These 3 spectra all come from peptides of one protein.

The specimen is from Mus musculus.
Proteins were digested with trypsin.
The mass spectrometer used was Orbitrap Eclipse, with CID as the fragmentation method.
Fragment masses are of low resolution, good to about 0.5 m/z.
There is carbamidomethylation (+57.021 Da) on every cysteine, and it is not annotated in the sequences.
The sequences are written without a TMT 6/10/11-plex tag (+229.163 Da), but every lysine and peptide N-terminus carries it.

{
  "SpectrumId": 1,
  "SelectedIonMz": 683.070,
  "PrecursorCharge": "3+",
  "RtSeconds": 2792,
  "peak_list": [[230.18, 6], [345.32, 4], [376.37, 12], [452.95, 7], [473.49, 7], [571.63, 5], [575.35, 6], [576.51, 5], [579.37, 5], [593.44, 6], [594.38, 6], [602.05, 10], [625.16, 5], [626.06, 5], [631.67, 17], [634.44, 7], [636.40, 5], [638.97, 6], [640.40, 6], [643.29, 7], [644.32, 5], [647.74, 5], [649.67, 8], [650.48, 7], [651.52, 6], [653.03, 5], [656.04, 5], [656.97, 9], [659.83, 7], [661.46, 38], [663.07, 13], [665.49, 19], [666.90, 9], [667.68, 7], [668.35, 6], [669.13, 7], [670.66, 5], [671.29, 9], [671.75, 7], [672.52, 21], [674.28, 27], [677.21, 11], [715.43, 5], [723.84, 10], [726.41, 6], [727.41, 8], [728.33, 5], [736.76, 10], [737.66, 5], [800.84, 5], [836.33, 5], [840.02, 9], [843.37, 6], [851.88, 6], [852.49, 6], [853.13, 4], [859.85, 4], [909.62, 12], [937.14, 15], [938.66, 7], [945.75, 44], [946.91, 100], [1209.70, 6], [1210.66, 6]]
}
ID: DQELASLKEQAK
Confidence in the match: very high
Could also be: -
Peak labels: {"345.32": "b1", "376.37": "y1", "575.35": "y3", "602.05": "b3", "631.67": "y7^2", "666.90": "y8^2", "672.52": "b8^2", "677.21": "precursor-H2O^3", "715.43": "b4", "723.84": "y9^2", "736.76": "b9^2"}

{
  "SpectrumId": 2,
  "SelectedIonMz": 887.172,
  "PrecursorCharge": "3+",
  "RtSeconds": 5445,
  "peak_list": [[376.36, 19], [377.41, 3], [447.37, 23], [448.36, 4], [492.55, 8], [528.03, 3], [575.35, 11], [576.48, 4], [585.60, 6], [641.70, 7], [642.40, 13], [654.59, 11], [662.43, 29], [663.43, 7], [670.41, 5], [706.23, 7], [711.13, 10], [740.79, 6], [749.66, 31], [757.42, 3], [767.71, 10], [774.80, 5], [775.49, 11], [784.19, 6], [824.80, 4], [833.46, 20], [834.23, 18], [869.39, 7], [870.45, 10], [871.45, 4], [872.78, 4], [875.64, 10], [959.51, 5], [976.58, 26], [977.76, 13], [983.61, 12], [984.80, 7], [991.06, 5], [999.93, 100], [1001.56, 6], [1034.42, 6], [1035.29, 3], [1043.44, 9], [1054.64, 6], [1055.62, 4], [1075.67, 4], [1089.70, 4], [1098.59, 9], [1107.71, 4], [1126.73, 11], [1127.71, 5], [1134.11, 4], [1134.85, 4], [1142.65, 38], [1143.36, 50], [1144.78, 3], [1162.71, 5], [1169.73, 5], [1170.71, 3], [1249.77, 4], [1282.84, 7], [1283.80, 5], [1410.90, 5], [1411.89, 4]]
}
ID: QQLASLIADLQSSVSNLSQAK
Confidence in the match: very high
Could also be: -
Peak labels: {"376.36": "y1", "377.41": "y1 M+1", "447.37": "y2", "448.36": "y2 M+1", "492.55": "b7^2", "575.35": "y3", "576.48": "y3 M+1", "662.43": "y4", "663.43": "y4 M+1", "670.41": "b4", "749.66": "b12^2", "757.42": "b5", "775.49": "y5", "833.46": "b14-H2O^2", "870.45": "b6", "959.51": "y7-NH3", "976.58": "y7", "977.76": "y7 M+1", "983.61": "b7", "984.80": "b7 M+1", "999.93": "b17^2", "1043.44": "b18^2", "1054.64": "b8", "1055.62": "b8 M+1", "1075.67": "y8", "1098.59": "b19-H2O^2 or b19-NH3^2", "1142.65": "b20^2", "1162.71": "y9", "1169.73": "b9", "1170.71": "b9 M+1", "1249.77": "y10", "1282.84": "b10", "1283.80": "b10 M+1", "1410.90": "b11", "1411.89": "b11 M+1"}

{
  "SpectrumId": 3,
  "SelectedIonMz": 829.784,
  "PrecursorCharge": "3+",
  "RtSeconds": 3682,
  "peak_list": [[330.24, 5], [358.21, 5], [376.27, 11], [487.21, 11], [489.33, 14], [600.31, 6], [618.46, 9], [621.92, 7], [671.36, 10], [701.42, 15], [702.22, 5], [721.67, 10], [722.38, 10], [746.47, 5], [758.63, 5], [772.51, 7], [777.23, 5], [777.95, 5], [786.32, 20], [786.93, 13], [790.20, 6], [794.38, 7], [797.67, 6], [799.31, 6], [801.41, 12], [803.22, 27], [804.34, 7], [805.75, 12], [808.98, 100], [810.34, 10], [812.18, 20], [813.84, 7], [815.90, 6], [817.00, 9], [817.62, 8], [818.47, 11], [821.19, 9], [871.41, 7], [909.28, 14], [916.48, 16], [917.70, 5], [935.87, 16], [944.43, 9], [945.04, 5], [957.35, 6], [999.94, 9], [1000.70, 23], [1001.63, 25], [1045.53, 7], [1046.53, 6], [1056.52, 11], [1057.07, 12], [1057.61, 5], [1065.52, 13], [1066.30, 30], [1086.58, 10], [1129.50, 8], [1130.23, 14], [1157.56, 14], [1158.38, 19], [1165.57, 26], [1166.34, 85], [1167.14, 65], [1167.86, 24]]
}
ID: QELASQAERAEELGQELK
Confidence in the match: very high
Could also be: -
Peak labels: {"330.24": "a1", "376.27": "y1", "487.21": "b2", "489.33": "y2", "618.46": "y3", "621.92": "b9^2", "671.36": "b4", "701.42": "y10^2", "721.67": "b11^2", "746.47": "y4", "786.32": "b12^2 or y5-NH3", "801.41": "y12^2", "803.22": "y5", "804.34": "y5 M+1", "871.41": "b14^2", "909.28": "y14^2", "916.48": "y6", "944.43": "y15^2", "957.35": "b7", "999.94": "b16^2", "1045.53": "y7", "1046.53": "y7 M+1", "1056.52": "b17^2 or y17-H2O^2", "1065.52": "y17^2", "1086.58": "b8", "1157.56": "y8-NH3"}

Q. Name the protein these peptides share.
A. Nuclear mitotic apparatus protein 1 (Numa1, E9Q7G0).